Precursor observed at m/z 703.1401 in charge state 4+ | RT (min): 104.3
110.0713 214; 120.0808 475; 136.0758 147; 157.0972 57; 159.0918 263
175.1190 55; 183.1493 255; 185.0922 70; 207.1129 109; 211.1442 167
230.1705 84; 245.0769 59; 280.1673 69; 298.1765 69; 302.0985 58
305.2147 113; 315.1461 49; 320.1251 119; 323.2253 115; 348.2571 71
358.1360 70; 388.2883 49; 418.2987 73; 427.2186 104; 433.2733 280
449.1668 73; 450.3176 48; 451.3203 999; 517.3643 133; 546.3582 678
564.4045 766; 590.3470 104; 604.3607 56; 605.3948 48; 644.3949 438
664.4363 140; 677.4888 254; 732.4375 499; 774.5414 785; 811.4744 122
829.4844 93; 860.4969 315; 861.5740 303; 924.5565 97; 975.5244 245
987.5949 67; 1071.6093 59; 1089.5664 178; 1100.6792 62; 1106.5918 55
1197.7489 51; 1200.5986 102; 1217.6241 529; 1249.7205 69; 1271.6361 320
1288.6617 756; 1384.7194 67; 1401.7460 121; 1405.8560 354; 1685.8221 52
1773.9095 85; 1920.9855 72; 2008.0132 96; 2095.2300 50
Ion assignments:
m/z 451.3203: y1
m/z 774.5414: y4
m/z 564.4045: y2
m/z 1288.6617: b8
m/z 546.3582: b2
m/z 1217.6241: b7
m/z 732.4375: b3
m/z 120.0808: immonium F
m/z 1271.6361: b8-NH3
m/z 860.4969: b4
m/z 861.5740: y5
m/z 433.2733: b1
m/z 159.0918: immonium W
m/z 183.1493: internal PL-CO
m/z 677.4888: y3
m/z 975.5244: b5
m/z 1089.5664: b6
m/z 211.1442: internal PL
m/z 1401.7460: b9
m/z 320.1251: internal FGD
m/z 305.2147: cleaved tag
m/z 1200.5986: b7-NH3
m/z 449.1668: internal FGDE
m/z 185.0922: internal SP
m/z 358.1360: internal QDN
m/z 280.1673: internal SPL-H2O
m/z 298.1765: internal SPL
m/z 1384.7194: b9-NH3
m/z 245.0769: internal DE
m/z 302.0985: internal GDE
m/z 157.0972: internal SP-CO
m/z 315.1461: internal WQ
Possible sequences: {"(tmtpro)-QIWQDNQALFGDEVSPLLK(tmtpro)": "99%"}
Modified residues: a TMTpro tag on the N-terminus and a TMTpro tag on K19; Error: +0.2 ppm; Explained intensity: 73%; Bond coverage: 14 of 18; Order not shown by the fragments: F10-V14

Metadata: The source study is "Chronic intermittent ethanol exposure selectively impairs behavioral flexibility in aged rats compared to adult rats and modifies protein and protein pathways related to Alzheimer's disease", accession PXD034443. The sample was obtained from Rattus norvegicus. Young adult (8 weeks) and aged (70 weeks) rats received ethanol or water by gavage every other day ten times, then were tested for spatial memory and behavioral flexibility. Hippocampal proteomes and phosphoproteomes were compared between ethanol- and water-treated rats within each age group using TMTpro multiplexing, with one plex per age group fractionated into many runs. The sample: material: hippocampus; time: young adult (8 weeks old at start); tmt mix: ethanol gavage and water gavage rats; fraction: 5. Proteins were digested with trypsin. Tandem mass spectra were obtained on Q Exactive HF.